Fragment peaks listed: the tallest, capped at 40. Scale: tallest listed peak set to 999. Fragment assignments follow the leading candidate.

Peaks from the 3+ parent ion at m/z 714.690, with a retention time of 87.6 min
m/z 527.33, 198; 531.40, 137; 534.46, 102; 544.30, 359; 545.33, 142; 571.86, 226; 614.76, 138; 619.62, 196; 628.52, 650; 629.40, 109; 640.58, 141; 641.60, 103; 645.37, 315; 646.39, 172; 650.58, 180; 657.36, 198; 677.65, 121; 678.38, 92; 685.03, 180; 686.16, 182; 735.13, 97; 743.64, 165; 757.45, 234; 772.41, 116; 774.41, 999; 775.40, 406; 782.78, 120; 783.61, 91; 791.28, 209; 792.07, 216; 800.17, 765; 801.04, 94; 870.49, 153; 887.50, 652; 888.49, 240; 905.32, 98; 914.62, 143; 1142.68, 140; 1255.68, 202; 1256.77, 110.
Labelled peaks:
m/z 531.40: y4
m/z 645.37: y5
m/z 774.41: y6
m/z 887.50: y7
m/z 614.76: y10²⁺
m/z 650.58: y11²⁺
m/z 686.16: y12²⁺
m/z 743.64: y13²⁺
m/z 800.17: y14²⁺
m/z 544.30: b5
m/z 657.36: b6
m/z 772.41: b7
m/z 914.62: b9
m/z 1142.68: b11
m/z 571.86: b11²⁺
m/z 1255.68: b12
m/z 628.52: b12²⁺
m/z 685.03: b13²⁺
m/z 870.49: y7-NH3
m/z 527.33: b5-NH3
m/z 545.33: b5 isotope
m/z 646.39: y5 isotope
m/z 775.40: y6 isotope
m/z 888.49: y7 isotope
m/z 1256.77: b12 isotope
Peptide: STQNILDAANNLIENNQNR, 99%
Mods: none | Molecular formula: C86H144N30O34 | From protein: DNA 3'-5' helicase (pcrA, Q600N7) | Residues: 314-332 | Protein's organism: Mesomycoplasma hyopneumoniae | Measured neutral mass: 2141.048 Da | Order not fixed by the main ion series: S1-I5, N16-R19

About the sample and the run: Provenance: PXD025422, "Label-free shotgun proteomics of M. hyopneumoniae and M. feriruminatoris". Species listed for the study: Mesomycoplasma hyopneumoniae 232 and Mycoplasma feriruminatoris. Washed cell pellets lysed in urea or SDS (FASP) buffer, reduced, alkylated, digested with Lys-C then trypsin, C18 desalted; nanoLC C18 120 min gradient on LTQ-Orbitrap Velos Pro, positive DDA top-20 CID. Experimental condition: strain: 232; material: cells; medium: Hayflick medium without glucose with 0.5% sodium pyruvate; time: 48 h growth. The proteins underwent trypsin digestion. Instrument: LTQ Orbitrap Velos (fragmentation by CID). Fragment m/z values are accurate only to about 0.5.